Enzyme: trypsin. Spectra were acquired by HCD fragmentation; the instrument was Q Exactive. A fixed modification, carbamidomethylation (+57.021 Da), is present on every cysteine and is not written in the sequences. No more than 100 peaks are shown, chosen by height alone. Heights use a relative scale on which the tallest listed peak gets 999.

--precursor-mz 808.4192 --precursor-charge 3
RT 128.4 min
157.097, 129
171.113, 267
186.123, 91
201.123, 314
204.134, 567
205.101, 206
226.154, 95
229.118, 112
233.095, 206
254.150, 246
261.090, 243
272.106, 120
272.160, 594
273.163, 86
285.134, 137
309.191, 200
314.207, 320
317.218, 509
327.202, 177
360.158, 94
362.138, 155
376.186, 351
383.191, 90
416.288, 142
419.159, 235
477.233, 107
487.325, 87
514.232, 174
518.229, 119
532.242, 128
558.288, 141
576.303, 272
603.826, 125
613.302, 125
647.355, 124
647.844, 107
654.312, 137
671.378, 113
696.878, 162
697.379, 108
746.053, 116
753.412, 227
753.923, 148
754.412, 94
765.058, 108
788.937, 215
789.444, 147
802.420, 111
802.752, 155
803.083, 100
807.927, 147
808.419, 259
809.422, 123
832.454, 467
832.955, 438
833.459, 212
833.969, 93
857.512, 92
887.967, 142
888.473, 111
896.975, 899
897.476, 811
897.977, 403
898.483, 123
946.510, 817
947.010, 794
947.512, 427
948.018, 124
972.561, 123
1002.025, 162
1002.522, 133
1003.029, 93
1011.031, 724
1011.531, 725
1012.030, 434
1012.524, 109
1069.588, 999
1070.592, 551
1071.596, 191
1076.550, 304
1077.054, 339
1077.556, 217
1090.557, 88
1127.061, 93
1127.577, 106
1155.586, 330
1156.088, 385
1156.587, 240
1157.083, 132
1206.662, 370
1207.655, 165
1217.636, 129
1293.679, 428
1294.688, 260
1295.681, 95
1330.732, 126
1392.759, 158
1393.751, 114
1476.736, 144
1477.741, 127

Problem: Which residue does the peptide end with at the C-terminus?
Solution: K, that is, lysine.

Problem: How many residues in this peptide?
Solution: Residue count: 24.

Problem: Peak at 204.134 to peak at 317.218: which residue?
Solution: The spacing of 113.084 matches leucine or isoleucine (L/I), whose residue mass is 113.084.

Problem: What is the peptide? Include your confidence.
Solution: IGTMEVESALVSHPDVAEAAVIGK (firm)

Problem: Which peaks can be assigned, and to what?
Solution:
171.11: b(2)+
186.12: y(2)-H2O+
201.12: int. EV-CO
204.13: y(2)+
205.10: int. TM-CO
229.12: int. EV
233.10: int. TM
254.15: b(3)-H2O+
261.09: int. ME
272.16: b(3)+
273.16: b(3)+ isotope
317.22: y(3)+
360.16: int. MEV
362.14: int. TME
383.19: int. PDVA
416.29: y(4)+
419.16: int. GTME
487.33: y(5)+
514.23: b(5)-H2O+
532.24: b(5)+
603.83: y(12)++
613.30: b(6)-H2O+
696.88: y(14)++
697.38: y(14)++ isotope
753.41: y(15)++
788.94: y(16)++
789.44: y(16)++ isotope
802.42: p-H2O+++
802.75: p-H2O+++ isotope
803.08: p-H2O+++ 2nd isotope
808.42: p+++
832.45: y(17)++
832.96: y(17)++ isotope
833.46: y(17)++ 2nd isotope
833.97: y(17)++ 3rd isotope
857.51: y(9)+
887.97: y(18)-H2O++
888.47: y(18)-H2O++ isotope
896.98: y(18)++
897.48: y(18)++ isotope
897.98: y(18)++ 2nd isotope
898.48: y(18)++ 3rd isotope
946.51: y(19)++
947.01: y(19)++ isotope
947.51: y(19)++ 2nd isotope
948.02: y(19)++ 3rd isotope
1002.03: y(20)-H2O++
1002.52: y(20)-H2O++ isotope
1003.03: y(20)-H2O++ 2nd isotope
1011.03: y(20)++
1011.53: y(20)++ isotope
1012.03: y(20)++ 2nd isotope
1012.52: y(20)++ 3rd isotope
1069.59: y(11)+
1070.59: y(11)+ isotope
1071.60: y(11)+ 2nd isotope
1076.55: y(21)++
1077.05: y(21)++ isotope
1077.56: y(21)++ 2nd isotope
1155.59: y(23)++
1156.09: y(23)++ isotope
1156.59: y(23)++ 2nd isotope
1157.08: y(23)++ 3rd isotope
1206.66: y(12)+
1293.68: y(13)+
1294.69: y(13)+ isotope
1295.68: y(13)+ 2nd isotope
1392.76: y(14)+
1393.75: y(14)+ isotope

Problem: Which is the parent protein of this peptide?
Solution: Acetyl-coenzyme A synthetase c-terminal (acs', O67871), residues 31 to 54.